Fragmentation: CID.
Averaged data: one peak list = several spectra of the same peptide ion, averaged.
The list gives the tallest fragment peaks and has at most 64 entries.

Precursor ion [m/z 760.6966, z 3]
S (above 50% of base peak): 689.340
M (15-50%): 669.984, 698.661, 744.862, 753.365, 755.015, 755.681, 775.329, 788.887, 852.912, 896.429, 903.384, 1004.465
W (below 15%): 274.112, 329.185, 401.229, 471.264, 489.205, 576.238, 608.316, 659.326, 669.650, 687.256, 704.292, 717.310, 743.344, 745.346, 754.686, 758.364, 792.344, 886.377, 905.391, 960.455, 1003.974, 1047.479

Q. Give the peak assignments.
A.
| m/z | ion |
|---|---|
| 329.185 | y_3 |
| 471.264 | y_5 |
| 608.316 | y_6 |
| 689.340 | y_13²⁺ |
| 753.365 | y_14²⁺ |
| 788.887 | y_15²⁺ |
| 852.912 | y_16²⁺ |
| 896.429 | y_17²⁺ |
| 960.455 | y_18²⁺ |
| 1003.974 | y_19²⁺ |
| 669.650 | y_19³⁺ |
| 1047.479 | y_20²⁺ |
| 698.661 | y_20³⁺ |
| 274.112 | b_2 |
| 489.205 | b_4 |
| 576.238 | b_5 |
| 704.292 | b_6 |
| 775.329 | b_7 |
| 903.384 | b_8 |
| 905.391 | b_16²⁺ |
| 744.862 | y_14-NH3²⁺ |
| 687.256 | b_6-NH3 |
| 754.686 | parent-H2O³⁺ |
| 755.015 | parent-NH3³⁺ |
| 1004.465 | y_19²⁺ isotope |

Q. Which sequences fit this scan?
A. WSSQSQAQPDNTTLQHAAPGR [very strong, 99%]